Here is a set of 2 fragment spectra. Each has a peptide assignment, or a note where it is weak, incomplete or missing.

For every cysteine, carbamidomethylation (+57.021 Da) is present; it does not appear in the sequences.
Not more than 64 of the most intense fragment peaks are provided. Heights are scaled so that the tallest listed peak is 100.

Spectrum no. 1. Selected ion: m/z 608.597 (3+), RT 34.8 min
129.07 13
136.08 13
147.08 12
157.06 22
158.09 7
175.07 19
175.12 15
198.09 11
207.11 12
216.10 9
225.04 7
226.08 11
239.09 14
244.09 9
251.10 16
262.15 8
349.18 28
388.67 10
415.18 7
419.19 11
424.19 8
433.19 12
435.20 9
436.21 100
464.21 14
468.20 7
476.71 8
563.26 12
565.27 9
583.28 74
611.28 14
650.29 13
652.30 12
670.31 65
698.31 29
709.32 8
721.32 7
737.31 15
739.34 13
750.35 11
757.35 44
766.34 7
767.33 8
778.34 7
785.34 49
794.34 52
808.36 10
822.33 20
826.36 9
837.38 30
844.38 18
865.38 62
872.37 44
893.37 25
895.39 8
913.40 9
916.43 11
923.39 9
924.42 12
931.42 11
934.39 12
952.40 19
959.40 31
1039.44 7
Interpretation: DYRQSSGASSS(fo)SFSSSR, probability 0.70; alternatively DYRQSSGASSSS(fo)FSSSR, probability 0.10; alternatively none of these, probability 0.20
The site of the modification is ambiguous.
Marked peaks, assuming the first:
ion	m/z
y1	175.12
y2	262.15
y3	349.18
y4	436.21
y5	583.28
y6	670.31
y7	785.34
y8	872.37
y9	959.40
b3	435.20
b4	563.26
b5	650.29
b6	737.31
b7	794.34
b8	865.38
b8²⁺	433.19
b9	952.40
b9²⁺	476.71
b10	1039.44
y1-NH3	158.09
y5-H2O	565.27
y6-H2O	652.30
y7-H2O	767.33
b7-H2O²⁺	388.67
b8-H2O²⁺	424.19
b9-H2O	934.39
a2	251.10
a6	709.32
a7	766.34
a8	837.38
a9	924.42
internal GA	129.07
internal SS-CO	147.08
internal SS-H2O	157.06
internal SS	175.07
internal QS-H2O	198.09
internal QS	216.10
imm(Y)	136.08

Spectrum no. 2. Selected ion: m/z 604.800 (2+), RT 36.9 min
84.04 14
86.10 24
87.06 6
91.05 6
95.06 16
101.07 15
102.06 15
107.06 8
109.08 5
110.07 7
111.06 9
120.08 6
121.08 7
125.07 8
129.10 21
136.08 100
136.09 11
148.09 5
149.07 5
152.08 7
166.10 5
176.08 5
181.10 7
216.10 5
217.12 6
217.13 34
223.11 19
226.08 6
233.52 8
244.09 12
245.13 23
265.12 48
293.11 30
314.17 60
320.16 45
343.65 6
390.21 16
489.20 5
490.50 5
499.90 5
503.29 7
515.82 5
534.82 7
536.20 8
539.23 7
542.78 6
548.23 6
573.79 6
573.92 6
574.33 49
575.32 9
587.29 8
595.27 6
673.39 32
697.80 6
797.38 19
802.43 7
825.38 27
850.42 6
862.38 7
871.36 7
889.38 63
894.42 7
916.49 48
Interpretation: YENEVALRQS, probability 0.99
Elemental formula: C51H81N15O19
Order taken from the database: Y1-E2, R8-S10
Marked peaks:
ion	m/z
y3	390.21
y4	503.29
y5	574.33
y6	673.39
y7	802.43
y8	916.49
b2	293.11
b4	536.20
y2-H2O	216.10
a2	265.12
imm(E-H2O)	84.04
imm(L/I)	86.10
imm(N)	87.06
imm(Q)	101.07
imm(E)	102.06
imm(Y)	136.08

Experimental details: Organisms in this study: Homo sapiens and Mus musculus. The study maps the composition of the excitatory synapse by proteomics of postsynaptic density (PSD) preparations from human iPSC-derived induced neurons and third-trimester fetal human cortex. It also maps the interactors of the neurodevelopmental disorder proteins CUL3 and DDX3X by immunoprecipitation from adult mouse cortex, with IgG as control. Enzyme: trypsin. Instrument: Q Exactive, HCD.